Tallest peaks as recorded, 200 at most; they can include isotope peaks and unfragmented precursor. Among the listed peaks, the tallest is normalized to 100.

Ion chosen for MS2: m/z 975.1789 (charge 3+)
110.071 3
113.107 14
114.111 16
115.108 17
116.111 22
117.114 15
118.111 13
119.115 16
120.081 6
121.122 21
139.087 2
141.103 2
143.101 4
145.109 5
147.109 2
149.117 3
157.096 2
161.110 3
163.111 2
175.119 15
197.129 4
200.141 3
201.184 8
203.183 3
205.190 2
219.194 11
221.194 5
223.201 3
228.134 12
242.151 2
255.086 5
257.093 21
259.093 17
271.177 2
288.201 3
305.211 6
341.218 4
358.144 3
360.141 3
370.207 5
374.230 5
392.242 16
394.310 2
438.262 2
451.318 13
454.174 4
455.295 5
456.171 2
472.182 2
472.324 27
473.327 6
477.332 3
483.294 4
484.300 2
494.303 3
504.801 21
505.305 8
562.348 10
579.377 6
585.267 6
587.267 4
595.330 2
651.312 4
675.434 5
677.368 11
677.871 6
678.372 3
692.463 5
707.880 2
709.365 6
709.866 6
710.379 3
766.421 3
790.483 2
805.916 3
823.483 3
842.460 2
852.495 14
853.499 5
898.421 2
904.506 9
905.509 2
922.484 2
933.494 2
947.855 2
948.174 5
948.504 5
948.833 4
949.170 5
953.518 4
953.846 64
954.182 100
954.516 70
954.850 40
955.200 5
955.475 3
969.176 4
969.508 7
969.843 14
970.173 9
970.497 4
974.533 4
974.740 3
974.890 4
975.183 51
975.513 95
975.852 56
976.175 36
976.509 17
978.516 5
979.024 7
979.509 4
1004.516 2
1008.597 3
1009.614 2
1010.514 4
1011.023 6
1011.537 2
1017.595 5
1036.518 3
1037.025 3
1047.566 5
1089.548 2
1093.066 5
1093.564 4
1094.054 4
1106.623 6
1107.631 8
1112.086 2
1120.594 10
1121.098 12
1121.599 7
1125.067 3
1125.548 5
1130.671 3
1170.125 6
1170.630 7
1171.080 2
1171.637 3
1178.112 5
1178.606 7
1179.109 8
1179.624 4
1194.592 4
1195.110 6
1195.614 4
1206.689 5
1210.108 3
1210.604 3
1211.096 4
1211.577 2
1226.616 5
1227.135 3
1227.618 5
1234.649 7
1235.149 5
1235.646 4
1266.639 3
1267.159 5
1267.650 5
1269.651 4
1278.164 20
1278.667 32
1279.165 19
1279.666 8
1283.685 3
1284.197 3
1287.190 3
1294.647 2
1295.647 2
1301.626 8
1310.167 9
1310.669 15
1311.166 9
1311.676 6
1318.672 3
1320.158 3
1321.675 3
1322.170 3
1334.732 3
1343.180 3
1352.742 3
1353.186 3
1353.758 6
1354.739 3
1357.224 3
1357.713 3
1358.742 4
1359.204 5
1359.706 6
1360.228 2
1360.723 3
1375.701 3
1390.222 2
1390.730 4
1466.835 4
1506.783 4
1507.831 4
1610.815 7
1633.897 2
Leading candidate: (itraq8)-SLGINDLLNFDFM(ox)DRPPADALIR 99%
Chemical formula: C123[13C]7H207N34[15N]O39S
Calculated monoisotopic mass: 2922.5216 Da
Error: -2.3 ppm
Matched intensity: 59%
Bonds covered: 13 of 22
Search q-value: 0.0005
Protein: RNA helicase (PHATRDRAFT_19937, B7FXT9)
Position in protein: 741-763
Species: Phaeodactylum tricornutum
Order not shown by the fragments: N5-D6, N9-D11, F12-D14, P16-D19, A20-L21
Ion assignments: 113.107 = reporter ion, 114.111 = reporter ion, 115.108 = reporter ion, 116.111 = reporter ion, 117.114 = reporter ion, 118.111 = reporter ion, 119.115 = reporter ion, 121.122 = reporter ion, 175.119 = y1, 271.177 = y2-NH3, 288.201 = y2, 305.211 = whole tag, 341.218 = LLN internal, 392.242 = b1, 455.295 = y4-NH3, 472.324 = y4, 473.327 = y4 isotope, 477.332 = a2, 504.801 = y9^2, 505.305 = y9^2 isotope, 562.348 = b3, 675.434 = b4, 677.368 = y12-CH4SO^2, 677.871 = y12-CH4SO^2 isotope, 678.372 = y12-CH4SO^2 2nd isotope, 709.365 = y12^2, 709.866 = y12^2 isotope, 852.495 = y8, 853.499 = y8 isotope, 904.506 = b6, 905.509 = b6 isotope, 953.846 = precursor-CH4SO^3, 954.182 = precursor-CH4SO^3 isotope, 954.516 = precursor-CH4SO^3 2nd isotope, 954.850 = precursor-CH4SO^3 3rd isotope, 969.176 = precursor-H2O^3, 969.508 = precursor-H2O^3 isotope, 969.843 = precursor-H2O^3 2nd isotope, 970.173 = precursor-H2O^3 3rd isotope, 975.183 = precursor^3, 975.513 = precursor^3 isotope, 975.852 = precursor^3 2nd isotope, 978.516 = y17-CH4SO^2, 979.024 = y17-CH4SO^2 isotope, 1008.597 = y9, 1010.514 = y17^2, 1011.023 = y17^2 isotope, 1017.595 = b7, 1036.518 = b15^2, 1037.025 = b15^2 isotope, 1125.067 = y19^2, 1130.671 = b8, 1178.112 = y21-CH4SO^2, 1178.606 = y21-CH4SO^2 isotope, 1179.109 = y21-CH4SO^2 2nd isotope, 1210.108 = y21^2, 1210.604 = y21^2 isotope, 1211.096 = y21^2 2nd isotope, 1226.616 = b19^2, 1234.649 = y22-CH4SO^2, 1235.149 = y22-CH4SO^2 isotope, 1235.646 = y22-CH4SO^2 2nd isotope, 1266.639 = y22^2, 1310.167 = b21-NH3^2, 1310.669 = b21-NH3^2 isotope, 1311.166 = b21-NH3^2 2nd isotope, 1311.676 = b21-NH3^2 3rd isotope, 1318.672 = b21^2

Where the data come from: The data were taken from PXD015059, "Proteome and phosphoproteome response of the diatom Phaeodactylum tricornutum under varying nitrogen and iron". The sample was taken from Phaeodactylum tricornutum. Experimental condition: material: cells. The digesting enzyme was trypsin. Acquisition was done on LTQ Orbitrap Velos.